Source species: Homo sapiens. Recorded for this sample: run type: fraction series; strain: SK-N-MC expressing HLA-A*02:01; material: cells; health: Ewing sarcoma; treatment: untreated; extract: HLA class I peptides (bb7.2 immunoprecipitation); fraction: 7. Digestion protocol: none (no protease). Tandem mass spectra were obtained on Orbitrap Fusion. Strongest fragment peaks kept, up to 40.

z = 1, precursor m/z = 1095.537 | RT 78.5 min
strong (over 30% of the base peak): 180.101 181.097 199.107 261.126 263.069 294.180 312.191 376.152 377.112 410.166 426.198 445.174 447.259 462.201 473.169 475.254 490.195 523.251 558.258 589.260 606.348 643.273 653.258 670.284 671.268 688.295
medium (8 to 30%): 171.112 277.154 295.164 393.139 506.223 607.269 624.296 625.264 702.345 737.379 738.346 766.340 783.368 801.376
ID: LM[Oxidation]DNPTLYL (confidence 0.99)
Molecular formula: C49H78N10O16S
Theoretical neutral mass: 1094.5318 Da
Share of listed intensity explained: 56%
Bond coverage: 5 of 8
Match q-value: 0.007
Species: Homo sapiens
Order not fixed by the main ion series: L1-M2, P5-T6, Y8-L9
Fragment ions: 295.164 [y2], 606.348 [y5], 261.126 [b2], 376.152 [b3], 490.195 [b4], 688.295 [b6], 801.376 [b7], 277.154 [y2-H2O], 426.198 [b4-CH4SO], 473.169 [b4-NH3], 523.251 [b5-CH4SO], 624.296 [b6-CH4SO], 670.284 [b6-H2O], 671.268 [b6-NH3], 737.379 [b7-CH4SO], 783.368 [b7-H2O], 462.201 [a4], 294.180 [internal PTL-H2O], 312.191 [internal PTL], 377.112 [internal M[Oxidation]DN], 475.254 [internal PTLY]